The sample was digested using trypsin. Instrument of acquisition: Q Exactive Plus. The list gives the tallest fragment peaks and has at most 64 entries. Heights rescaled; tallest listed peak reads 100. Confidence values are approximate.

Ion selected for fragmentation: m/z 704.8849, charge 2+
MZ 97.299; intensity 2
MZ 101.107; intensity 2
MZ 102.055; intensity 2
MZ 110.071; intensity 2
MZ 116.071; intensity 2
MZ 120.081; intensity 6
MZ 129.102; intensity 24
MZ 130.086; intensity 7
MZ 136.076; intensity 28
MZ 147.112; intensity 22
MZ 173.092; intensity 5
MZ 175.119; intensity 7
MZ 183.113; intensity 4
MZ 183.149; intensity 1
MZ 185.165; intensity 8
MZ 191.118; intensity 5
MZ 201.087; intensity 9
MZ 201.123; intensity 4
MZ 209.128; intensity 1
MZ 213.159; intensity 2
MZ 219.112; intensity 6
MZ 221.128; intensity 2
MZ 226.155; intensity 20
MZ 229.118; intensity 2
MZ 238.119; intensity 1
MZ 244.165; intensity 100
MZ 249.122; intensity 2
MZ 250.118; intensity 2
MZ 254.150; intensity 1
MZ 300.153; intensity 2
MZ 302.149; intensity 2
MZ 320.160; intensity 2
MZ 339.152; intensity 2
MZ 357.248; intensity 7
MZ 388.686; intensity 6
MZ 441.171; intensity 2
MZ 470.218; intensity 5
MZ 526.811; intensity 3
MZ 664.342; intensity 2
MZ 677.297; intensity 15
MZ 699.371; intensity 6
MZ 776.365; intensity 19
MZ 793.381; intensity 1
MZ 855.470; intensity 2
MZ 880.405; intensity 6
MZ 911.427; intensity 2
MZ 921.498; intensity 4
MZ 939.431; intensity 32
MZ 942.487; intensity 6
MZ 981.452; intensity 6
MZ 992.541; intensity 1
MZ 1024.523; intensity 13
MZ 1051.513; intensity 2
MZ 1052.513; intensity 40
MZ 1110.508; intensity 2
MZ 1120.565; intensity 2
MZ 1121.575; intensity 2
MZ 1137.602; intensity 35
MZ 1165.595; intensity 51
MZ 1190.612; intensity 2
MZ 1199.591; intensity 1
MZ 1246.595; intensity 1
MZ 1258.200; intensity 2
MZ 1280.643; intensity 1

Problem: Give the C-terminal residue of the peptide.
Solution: Lysine, K.

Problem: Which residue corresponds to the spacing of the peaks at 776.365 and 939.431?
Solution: Peak-to-peak difference 163.066; matches tyrosine (Y), residue mass 163.063.

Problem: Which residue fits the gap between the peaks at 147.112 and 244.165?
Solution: The separation is 97.053, consistent with proline (P) at residue mass 97.053.

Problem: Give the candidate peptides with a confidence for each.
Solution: RYQNDVYLLPK (prob. 0.99)

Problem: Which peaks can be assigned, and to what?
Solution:
ion	m/z
y1	147.112
y2	244.165
y3	357.248
b5	677.297
b5++	339.152
b6	776.365
b6++	388.686
b7	939.431
b7++	470.218
b8	1052.513
b9	1165.595
y1-H2O	129.102
y1-NH3	130.086
y2-H2O	226.155
a7	911.427
a8	1024.523
a9	1137.602
K immonium	101.107
Y immonium	136.076
Probable second peptide in the scan: AEVETSEGGLFDR, 2+, precursor 705.33. Ions: y1 175.119, b2 201.087, b3 300.153, y6 664.342, y7 793.381, y10 1110.508